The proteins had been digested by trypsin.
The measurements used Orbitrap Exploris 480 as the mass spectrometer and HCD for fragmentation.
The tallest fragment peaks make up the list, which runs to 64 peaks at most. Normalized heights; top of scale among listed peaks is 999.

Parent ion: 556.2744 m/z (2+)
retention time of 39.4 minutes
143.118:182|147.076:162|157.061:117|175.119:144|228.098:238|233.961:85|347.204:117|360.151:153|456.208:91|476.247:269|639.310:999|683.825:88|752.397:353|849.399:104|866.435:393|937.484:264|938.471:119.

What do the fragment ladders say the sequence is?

The neutral mass of the precursor (m/z 556.2744, 2+) is 1110.534 Da.

Series: y; read from: C-terminus; start: water plus a proton (19.018):
y1 175.119: +156.101 = R
y3 347.204: +172.085 = a gap, perhaps A + T
y4 476.247: +129.043 = E
y5 639.310: +163.063 = Y
y6 752.397: +113.087 = L/I
y7 866.435: +114.038 = N
y8 937.484: +71.049 = A
Difference between MH+ and the last y ion: 174.06 = a mass that would fit S + S

The steps fix [174.06]ANLYE[172.085]R, where a mass stands for residues that they leave open. L is written for L/I.

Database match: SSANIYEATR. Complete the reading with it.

174.06 = SS (calculated 174.064)
172.085 = AT (calculated 172.085)
Total: 1110.531 Da calculated, 1110.534 Da from the precursor.

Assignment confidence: 0.99
Marked peaks: 175.119 y1 | 347.204 y3 | 476.247 y4 | 639.310 y5 | 752.397 y6 | 866.435 y7 | 937.484 y8 | 360.151 b4 | 157.061 b2-H2O | 228.098 b3-H2O | 456.208 b5-NH3 | 147.076 a2